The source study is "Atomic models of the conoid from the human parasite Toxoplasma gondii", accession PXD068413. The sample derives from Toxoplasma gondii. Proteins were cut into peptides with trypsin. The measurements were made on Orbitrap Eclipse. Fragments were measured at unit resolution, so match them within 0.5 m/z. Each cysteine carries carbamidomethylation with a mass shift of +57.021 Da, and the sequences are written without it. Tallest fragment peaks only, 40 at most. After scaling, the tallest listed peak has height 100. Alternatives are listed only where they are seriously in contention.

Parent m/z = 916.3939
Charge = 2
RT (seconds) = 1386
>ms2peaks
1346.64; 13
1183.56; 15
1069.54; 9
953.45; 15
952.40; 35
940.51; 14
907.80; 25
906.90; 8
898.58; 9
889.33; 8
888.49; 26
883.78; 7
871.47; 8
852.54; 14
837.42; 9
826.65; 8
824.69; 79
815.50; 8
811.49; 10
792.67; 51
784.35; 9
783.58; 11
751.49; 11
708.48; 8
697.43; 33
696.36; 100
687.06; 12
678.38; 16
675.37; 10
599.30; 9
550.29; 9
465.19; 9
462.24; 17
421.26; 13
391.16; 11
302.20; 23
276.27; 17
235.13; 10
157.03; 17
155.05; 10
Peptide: AIPGM(+15.99)YNEEDPHADEK 0.99
Modified residues: oxidation on M5; Elemental formula: C77H114N20O30S; Precursor error: +0.1 ppm; Backbone bonds with an ion: 11 of 15; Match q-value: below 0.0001; Neutral mass: 1830.773 Da; Stretches of unproven order: A1-I2, P3-M5, E15-K16
Peak identities:
696.36: y6+
824.69: y14++
697.43: y6+ 13C
907.80: p-H2O++
276.27: y2+
462.24: y4+
678.38: y6-H2O+
1183.56: y10+
940.51: y8+
1346.64: y11+
391.16: y3+
811.49: y7+
599.30: y5+
1069.54: y9+
815.50: y14-H2O++